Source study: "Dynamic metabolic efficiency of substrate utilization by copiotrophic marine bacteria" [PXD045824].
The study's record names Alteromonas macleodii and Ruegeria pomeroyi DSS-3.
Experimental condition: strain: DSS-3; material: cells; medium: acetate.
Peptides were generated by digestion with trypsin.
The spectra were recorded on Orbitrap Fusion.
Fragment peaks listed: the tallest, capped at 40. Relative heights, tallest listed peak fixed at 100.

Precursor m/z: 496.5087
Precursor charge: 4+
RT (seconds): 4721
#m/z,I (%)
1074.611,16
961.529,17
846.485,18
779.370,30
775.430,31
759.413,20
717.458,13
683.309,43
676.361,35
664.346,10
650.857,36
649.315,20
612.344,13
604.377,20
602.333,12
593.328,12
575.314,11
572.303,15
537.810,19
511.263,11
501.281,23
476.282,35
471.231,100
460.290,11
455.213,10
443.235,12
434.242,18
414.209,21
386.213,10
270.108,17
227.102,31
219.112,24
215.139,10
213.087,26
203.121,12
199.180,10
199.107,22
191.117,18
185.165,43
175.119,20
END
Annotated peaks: y1 at 175.119, y4 at 476.282, y5 at 604.377, y6 at 717.458, y8 at 961.529, y9 at 1074.611, y9 2+ at 537.810, y10 2+ at 602.333, y11 2+ at 650.857, y11 3+ at 434.242, b4 at 414.209, b5 at 471.231, b7 at 683.309, y10-H2O 2+ at 593.328, a4 at 386.213, a5 at 443.235, internal PE-CO at 199.107, internal PD at 213.087, internal PE at 227.102, internal GPD at 270.108, internal DPEL at 455.213
Likeliest peptide: DRAAGPDPELDELKTSIR, probability 0.99
Elemental formula: C83H139N25O31
Calculated monoisotopic mass: 1982.0069 Da
Precursor error: -0.6 ppm
Share of listed intensity explained: 58%
Backbone bonds with an ion: 10 of 17
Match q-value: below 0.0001
Protein match: Replication protein, putative (SPOA0303, Q5LKS6)
Protein positions: 94-111
Protein's organism: Ruegeria pomeroyi
Residues the ladder does not order: D1-A4, P6-D7, D11-E12, T15-I17
Likely interfering peptide: FAVTDLATR (2+, m/z 497.27): b2 at 219.112, y4 at 460.290, y5 at 575.314, y6 at 676.361, y7 at 775.430